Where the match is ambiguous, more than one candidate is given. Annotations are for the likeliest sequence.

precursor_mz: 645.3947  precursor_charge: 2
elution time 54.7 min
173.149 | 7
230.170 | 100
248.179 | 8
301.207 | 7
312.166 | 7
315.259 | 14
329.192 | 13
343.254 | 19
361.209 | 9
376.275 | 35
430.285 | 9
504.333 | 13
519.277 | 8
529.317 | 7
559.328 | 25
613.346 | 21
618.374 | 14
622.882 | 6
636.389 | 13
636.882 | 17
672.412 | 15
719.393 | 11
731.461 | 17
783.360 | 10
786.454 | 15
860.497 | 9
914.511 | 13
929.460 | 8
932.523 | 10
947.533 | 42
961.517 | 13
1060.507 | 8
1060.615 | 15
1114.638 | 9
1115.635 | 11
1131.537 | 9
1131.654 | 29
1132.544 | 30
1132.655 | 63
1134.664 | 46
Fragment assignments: 230.170 (whole tag), 947.533 (y6), 376.275 (y1), 559.328 (b3), 343.254 (b1), 636.882 (prec-NH3^2), 731.461 (y4), 672.412 (b4), 786.454 (b5), 315.259 (a1), 618.374 (y3), 914.511 (b6), 504.333 (y2), 636.389 (prec-H2O^2), 430.285 (b2), 860.497 (y5)
Likeliest peptide: [TMT6plex]-LSELNQK[TMT6plex]
Probability correct: 99%
Intensity explained: 50%
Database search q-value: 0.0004
From protein: Spectrin alpha, non-erythrocytic 1 (SPTAN1, A0ABI8AFI9)
Precursor neutral mass: 1288.775 Da

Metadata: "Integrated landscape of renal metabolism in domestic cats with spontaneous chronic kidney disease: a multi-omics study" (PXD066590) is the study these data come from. Organism(s): Felis catus. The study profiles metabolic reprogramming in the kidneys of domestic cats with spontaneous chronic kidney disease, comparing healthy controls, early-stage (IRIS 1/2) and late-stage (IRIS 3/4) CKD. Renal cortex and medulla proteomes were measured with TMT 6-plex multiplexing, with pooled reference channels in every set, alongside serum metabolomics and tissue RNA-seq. Experimental condition: material: kidney cortex. The digesting enzyme was trypsin. The instrument was Orbitrap Fusion Lumos.